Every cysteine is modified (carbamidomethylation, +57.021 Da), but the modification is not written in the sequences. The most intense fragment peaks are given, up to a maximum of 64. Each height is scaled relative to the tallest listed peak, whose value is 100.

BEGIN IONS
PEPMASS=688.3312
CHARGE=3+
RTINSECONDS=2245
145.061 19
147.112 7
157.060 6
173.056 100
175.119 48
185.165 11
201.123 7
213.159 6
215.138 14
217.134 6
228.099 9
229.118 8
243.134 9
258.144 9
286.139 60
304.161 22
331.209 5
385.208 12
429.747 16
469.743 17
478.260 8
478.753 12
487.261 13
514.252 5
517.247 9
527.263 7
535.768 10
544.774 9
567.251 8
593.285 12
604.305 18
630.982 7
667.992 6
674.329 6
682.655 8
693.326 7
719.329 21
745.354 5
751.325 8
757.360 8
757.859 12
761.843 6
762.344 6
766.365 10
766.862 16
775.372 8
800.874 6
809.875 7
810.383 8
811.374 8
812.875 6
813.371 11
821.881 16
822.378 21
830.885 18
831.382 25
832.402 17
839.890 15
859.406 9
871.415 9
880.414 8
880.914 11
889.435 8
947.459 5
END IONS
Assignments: 175.119 [y1 +R] | 304.161 [y2 +E] | 429.747 [y6^2] | 487.261 [y7^2 +D] | 544.774 [y8^2 +D] | 775.372 [y12^2] | 839.890 [y13^2 +E] | 630.982 [y15^3 +LV] | 173.056 [b1 +[+43.0058]-E] | 286.139 [b2 +L] | 385.208 [b3 +V] | 514.252 [b4 +E] | 880.414 [b14^2] | 478.260 [y7-H2O^2] | 478.753 [y7-NH3^2] | 535.768 [y8-H2O^2] | 593.285 [y9-H2O^2] | 693.326 [y11-NH3^2] | 766.365 [y12-H2O^2] | 766.862 [y12-NH3^2] | 830.885 [y13-H2O^2] | 831.382 [y13-NH3^2] | 880.914 [y14-NH3^2] | 871.415 [b14-H2O^2] | 145.061 [a1] | 258.144 [a2] | 682.655 [prec-NH3^3] | 185.165 [internal LV-CO] | 201.123 [internal VE-CO] | 213.159 [internal LV] | 229.118 [internal VE]
Ranked matches:
  [+43.0058]-ELVEFAQDDDRLREER	99%
Calculated mass: 2061.9716 Da | Error: +0.1 ppm | Cleavages seen: 9 of 15 | Protein: Clathrin interactor 1 (CLINT1, Q14677) | Species: Homo sapiens | Measured neutral mass: 2061.972 Da | Stretches of unproven order: F5-D8, R11-E14

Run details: Species sampled: Homo sapiens. Conditions of this sample: material: lung tissue; clinical group: lung squamous cell carcinoma tumor; method: label-free LC-MS/MS, Q Exactive, basic reversed-phase fractionation; fraction: bRPLC fraction 12. Digestion: trypsin. Fragmentation method: HCD.